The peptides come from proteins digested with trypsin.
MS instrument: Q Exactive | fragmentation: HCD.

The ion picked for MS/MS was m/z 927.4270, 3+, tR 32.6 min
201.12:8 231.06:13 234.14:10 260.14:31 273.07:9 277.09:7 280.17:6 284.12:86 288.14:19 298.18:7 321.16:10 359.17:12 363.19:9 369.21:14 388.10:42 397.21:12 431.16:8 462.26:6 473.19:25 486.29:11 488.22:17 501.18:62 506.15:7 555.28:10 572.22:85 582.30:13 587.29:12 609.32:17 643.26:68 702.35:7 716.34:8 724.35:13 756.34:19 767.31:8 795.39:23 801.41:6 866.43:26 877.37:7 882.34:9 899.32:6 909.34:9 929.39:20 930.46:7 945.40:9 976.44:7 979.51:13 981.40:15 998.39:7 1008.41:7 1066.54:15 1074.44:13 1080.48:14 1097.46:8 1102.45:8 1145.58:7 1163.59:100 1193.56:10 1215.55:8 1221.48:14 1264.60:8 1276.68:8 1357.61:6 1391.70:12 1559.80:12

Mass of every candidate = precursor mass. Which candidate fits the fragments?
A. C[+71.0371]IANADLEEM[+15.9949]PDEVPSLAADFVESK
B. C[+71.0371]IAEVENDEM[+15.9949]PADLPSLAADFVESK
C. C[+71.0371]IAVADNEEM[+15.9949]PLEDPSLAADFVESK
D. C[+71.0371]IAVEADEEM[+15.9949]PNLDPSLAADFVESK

The answer is B.

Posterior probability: 99%
Peak identities: 234.14 -> y_2; 363.19 -> y_3; 462.26 -> y_4; 609.32 -> y_5; 724.35 -> y_6; 795.39 -> y_7; 866.43 -> y_8; 979.51 -> y_9; 1066.54 -> y_10; 1163.59 -> y_11; 582.30 -> y_11 2+; 1276.68 -> y_12; 1391.70 -> y_13; 1559.80 -> y_15; 288.14 -> b_2; 359.17 -> b_3; 488.22 -> b_4; 587.29 -> b_5; 716.34 -> b_6; 945.40 -> b_8; 1074.44 -> b_9; 1221.48 -> b_10; 1145.58 -> y_11-H2O; 260.14 -> a_2; 280.17 -> internal-LPS-H2O; 284.12 -> internal-PAD; 298.18 -> internal-LPS; 369.21 -> internal-PSLA; 397.21 -> internal-PADL; 431.16 -> internal-M[+15.9949]PAD; 506.15 -> internal-NDEM[+15.9949]; 555.28 -> internal-PSLAAD